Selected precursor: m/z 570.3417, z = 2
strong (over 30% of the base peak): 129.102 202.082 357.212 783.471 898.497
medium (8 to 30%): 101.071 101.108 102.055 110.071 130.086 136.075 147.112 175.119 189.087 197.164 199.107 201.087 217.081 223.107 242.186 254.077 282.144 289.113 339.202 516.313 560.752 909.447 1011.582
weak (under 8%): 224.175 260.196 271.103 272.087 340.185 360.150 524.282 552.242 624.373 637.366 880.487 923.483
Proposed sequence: KLDPAVQQLK - confident, 99%
Chemical formula: C51H90N14O15
Precursor error: -1.9 ppm
Explained intensity: 59%
Interpreted peaks: 101.07: Q immonium; 101.11: a1; 129.10: y1-H2O; 130.09: y1-NH3; 147.11: y1; 224.18: b2-H2O; 242.19: b2; 260.20: y2; 339.20: b3-H2O; 340.19: b3-NH3; 357.21: b3; 516.31: y4; 524.28: int(PAVQQ); 624.37: b6; 637.37: int(PAVQQL); 783.47: y7; 880.49: b8; 898.50: y8; 1011.58: y9

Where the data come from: Derived from Homo sapiens. Recorded for this sample: material: saliva; clinical group: healthy; fraction: 6. Precursor fragmentation: HCD.